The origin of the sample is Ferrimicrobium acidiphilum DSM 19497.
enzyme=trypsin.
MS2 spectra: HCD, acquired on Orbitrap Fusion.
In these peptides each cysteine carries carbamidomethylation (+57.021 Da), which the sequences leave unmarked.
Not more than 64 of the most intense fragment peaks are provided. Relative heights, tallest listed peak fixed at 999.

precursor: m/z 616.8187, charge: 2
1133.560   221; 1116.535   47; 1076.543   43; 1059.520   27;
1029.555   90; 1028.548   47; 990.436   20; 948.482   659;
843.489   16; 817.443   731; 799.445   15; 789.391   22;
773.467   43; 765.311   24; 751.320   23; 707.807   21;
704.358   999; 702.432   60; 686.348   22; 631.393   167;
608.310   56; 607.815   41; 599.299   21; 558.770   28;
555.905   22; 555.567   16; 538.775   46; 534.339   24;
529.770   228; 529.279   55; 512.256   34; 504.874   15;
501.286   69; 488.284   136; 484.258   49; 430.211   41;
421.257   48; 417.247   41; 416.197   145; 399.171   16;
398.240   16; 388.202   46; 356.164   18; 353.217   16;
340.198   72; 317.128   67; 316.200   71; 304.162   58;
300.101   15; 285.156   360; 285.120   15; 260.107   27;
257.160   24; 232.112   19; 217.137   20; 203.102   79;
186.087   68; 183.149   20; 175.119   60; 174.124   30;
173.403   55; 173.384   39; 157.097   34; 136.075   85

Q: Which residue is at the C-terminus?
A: The residue is arginine (R).

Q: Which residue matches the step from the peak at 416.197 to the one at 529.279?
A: The gap is 113.082, which matches leucine or isoleucine (L/I), residue mass 113.084.

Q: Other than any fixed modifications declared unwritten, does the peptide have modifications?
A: No, nothing to report.

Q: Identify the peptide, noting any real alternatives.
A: {"VGQMISEAIER": "99%"}

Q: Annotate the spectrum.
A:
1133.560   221 y10; 1116.535   47 y10-NH3; 1076.543   43 y9; 1059.520   27 y9-NH3;
1029.555   90 n/a; 1028.548   47 n/a; 990.436   20 n/a; 948.482   659 y8;
843.489   16 n/a; 817.443   731 y7; 799.445   15 n/a; 789.391   22 n/a;
773.467   43 n/a; 765.311   24 n/a; 751.320   23 n/a; 707.807   21 n/a;
704.358   999 y6; 702.432   60 n/a; 686.348   22 y6-H2O; 631.393   167 n/a;
608.310   56 precursor-NH3^2; 607.815   41 precursor-H2O^2; 599.299   21 n/a; 558.770   28 y10-NH3^2;
555.905   22 n/a; 555.567   16 n/a; 538.775   46 y9^2; 534.339   24 n/a;
529.770   228 y9-H2O^2; 529.279   55 b5; 512.256   34 b5-NH3; 504.874   15 n/a;
501.286   69 a5; 488.284   136 y4; 484.258   49 n/a; 430.211   41 int(GQMI);
421.257   48 n/a; 417.247   41 y3; 416.197   145 b4; 399.171   16 b4-NH3;
398.240   16 n/a; 388.202   46 a4; 356.164   18 n/a; 353.217   16 n/a;
340.198   72 n/a; 317.128   67 int(GQM); 316.200   71 n/a; 304.162   58 y2;
300.101   15 n/a; 285.156   360 b3; 285.120   15 n/a; 260.107   27 int(QM);
257.160   24 a3; 232.112   19 int(QM-CO); 217.137   20 n/a; 203.102   79 n/a;
186.087   68 int(GQ); 183.149   20 n/a; 175.119   60 y1; 174.124   30 n/a;
173.403   55 n/a; 173.384   39 n/a; 157.097   34 b2; 136.075   85 n/a

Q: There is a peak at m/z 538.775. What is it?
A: Ion y9^2 is the peak at m/z 538.775: the last 9 residues (QMISEAIER), charge 2+.

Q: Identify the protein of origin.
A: Chaperonin GroEL (groL2, A0A0D8FWT3), residues 156 to 166.

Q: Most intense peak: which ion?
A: m/z 704.358 is y6: the last 6 residues (SEAIER), charge 1+.